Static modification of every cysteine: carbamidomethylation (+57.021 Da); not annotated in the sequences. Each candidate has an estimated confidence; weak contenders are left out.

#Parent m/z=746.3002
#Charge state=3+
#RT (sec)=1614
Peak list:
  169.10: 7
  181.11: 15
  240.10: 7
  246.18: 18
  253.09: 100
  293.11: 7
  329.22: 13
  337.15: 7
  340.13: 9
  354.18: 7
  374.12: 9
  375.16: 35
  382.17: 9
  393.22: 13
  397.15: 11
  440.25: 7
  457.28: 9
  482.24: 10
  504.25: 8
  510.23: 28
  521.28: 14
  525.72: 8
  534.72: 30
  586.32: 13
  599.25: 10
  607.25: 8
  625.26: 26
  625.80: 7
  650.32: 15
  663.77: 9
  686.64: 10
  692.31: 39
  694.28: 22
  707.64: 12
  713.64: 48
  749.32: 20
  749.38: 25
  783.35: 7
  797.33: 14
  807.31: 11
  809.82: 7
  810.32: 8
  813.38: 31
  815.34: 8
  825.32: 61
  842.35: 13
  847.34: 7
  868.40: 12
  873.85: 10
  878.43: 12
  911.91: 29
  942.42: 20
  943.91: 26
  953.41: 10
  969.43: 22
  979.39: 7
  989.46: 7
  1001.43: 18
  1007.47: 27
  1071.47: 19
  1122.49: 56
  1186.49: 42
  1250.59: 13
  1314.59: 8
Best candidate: HDSGLDS(ph)MKDEEYEQM(ox)VK (firm)
Calculated mass: 2235.8701 Da | Precursor mass error: +3.9 ppm | Explained intensity: 72% | Bond coverage: 14 of 17 | Protein: NF-kappa-B inhibitor alpha (NFKBIA, P25963) | Position in protein: 30-47 | Taxon: Homo sapiens | Neutral mass: 2235.879 Da | Order taken from the database: H1-D2, S7-M8, V17-K18
Fragment ions:
y2 246.18
b2 253.09
internal EY 293.11
y3-CH4SO 329.22
b3 340.13
internal DEE 374.12
y3 393.22
b4 397.15
y4-CH4SO 457.28
a5 482.24
y4-NH3 504.25
b5 510.23
y4 521.28
b10-H3PO4²⁺ 534.72
y5-CH4SO 586.32
b11-H3PO4²⁺ 599.25
b6-H2O 607.25
b6 625.26
y5 650.32
b12-H3PO4²⁺ 663.77
b7-H3PO4 694.28
p-H3PO4³⁺ 713.64
y6-CH4SO 749.38
b14-H3PO4²⁺ 809.82
b14-H3PO4²⁺ isotope 810.32
y6 813.38
y13-H3PO4²⁺ 815.34
b8-H3PO4 825.32
b15-H3PO4²⁺ 873.85
y7-CH4SO 878.43
y7 942.42
y16-H3PO4²⁺ 943.91
b9-H3PO4 953.41
y17-H3PO4²⁺ 1001.43
y8-CH4SO 1007.47
y8 1071.47
y9-CH4SO 1122.49
y9 1186.49
y10-CH4SO 1250.59
y10 1314.59

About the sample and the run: organism=Homo sapiens. Sample conditions: strain: U2OS; material: cells; genotype: stable HA-RelA expression; treatment: etoposide; dose: 50 µM; time: 60 min; medium: DMEM with 10% FBS; extract: anti-HA RelA immunoprecipitation, TiO2 phosphopeptide enrichment. Digestion protease: trypsin. Instrument used: Q Exactive HF. Fragmentation used: HCD.